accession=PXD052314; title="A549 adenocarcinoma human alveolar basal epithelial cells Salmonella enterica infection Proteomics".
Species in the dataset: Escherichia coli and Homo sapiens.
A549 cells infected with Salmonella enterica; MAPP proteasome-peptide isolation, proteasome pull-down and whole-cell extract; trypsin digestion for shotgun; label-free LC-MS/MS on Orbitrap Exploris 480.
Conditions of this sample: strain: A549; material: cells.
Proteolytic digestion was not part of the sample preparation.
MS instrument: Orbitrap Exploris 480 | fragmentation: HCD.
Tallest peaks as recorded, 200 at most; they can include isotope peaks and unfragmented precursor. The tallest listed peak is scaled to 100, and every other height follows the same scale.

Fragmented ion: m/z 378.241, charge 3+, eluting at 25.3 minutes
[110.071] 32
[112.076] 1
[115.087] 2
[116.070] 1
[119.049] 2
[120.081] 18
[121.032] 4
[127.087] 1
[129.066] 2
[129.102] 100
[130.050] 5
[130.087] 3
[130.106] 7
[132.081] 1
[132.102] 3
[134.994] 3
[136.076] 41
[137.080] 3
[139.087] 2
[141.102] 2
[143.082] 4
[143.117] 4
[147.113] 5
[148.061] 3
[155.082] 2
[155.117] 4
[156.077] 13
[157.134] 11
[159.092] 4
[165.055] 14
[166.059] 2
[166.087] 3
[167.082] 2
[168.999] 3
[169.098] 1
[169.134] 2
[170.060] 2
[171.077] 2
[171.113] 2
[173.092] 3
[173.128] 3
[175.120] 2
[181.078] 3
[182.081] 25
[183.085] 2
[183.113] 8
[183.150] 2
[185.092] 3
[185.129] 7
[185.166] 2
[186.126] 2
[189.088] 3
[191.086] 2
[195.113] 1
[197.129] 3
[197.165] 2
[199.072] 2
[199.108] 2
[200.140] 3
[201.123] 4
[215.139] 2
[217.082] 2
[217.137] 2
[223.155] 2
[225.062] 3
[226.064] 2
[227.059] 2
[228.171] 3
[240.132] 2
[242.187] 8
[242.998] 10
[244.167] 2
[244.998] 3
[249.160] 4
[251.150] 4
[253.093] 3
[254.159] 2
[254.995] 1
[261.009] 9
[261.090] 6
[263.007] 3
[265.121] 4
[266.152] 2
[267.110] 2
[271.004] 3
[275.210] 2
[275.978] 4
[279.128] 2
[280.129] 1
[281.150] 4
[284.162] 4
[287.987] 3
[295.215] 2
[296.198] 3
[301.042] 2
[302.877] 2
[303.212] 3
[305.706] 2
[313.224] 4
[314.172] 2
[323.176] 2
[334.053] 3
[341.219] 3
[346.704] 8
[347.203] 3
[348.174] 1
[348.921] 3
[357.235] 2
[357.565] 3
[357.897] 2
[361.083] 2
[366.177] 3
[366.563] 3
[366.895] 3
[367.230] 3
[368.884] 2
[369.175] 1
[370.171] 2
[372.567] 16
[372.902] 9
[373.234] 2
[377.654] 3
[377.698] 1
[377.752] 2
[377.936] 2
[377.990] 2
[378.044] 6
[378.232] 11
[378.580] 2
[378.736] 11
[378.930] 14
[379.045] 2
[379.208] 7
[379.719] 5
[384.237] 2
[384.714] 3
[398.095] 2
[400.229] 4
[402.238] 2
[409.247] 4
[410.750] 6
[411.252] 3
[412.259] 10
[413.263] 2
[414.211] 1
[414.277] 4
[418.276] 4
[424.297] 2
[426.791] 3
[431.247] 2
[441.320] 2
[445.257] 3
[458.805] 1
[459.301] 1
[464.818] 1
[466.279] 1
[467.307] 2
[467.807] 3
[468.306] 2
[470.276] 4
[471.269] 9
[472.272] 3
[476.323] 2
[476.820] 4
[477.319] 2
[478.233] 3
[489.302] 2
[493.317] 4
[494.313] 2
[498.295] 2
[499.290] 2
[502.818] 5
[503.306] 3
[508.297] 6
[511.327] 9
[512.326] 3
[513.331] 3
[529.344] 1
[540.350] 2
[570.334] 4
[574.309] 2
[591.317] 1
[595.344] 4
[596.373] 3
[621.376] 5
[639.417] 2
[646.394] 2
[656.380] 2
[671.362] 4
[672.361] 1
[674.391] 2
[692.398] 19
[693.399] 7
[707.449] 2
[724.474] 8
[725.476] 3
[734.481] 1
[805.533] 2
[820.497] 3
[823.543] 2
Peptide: KALKPSVKVY 0.99
Formula: C54H93N13O13
Calculated monoisotopic mass: 1131.7016 Da
Intensity explained: 28%
Cleavages seen: 8 of 9
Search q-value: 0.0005
Observed mass: 1131.701 Da
Residues the ladder does not order: S6-V7
Peak annotations:
182.08 y1
281.15 y2
409.25 y3
595.34 y5
692.40 y6
346.70 y6 2+
820.50 y7
410.75 y7 2+
502.82 y9 2+
200.14 b2
313.22 b3
441.32 b4
724.47 b7
426.79 b8 2+
476.32 b9 2+
674.39 y6-H2O
402.24 y7-NH3 2+
183.11 b2-NH3
295.22 b3-H2O
296.20 b3-NH3
424.30 b4-NH3
707.45 b7-NH3
418.28 b8-NH3 2+
467.81 b9-NH3 2+
372.57 p-NH3 3+
266.15 int. PSV-H2O
284.16 int. PSV
412.26 int. KPSV
511.33 int. PSVKV
136.08 immonium Y
137.08 immonium Y 13C
183.09 y1 13C
347.20 y6 2+ 13C
372.90 p-NH3 3+ 13C
373.23 p-NH3 3+ 13C2
411.25 y7 2+ 13C
413.26 int. KPSV 13C
468.31 b9-NH3 2+ 13C
512.33 int. PSVKV 13C
693.40 y6 13C
725.48 b7 13C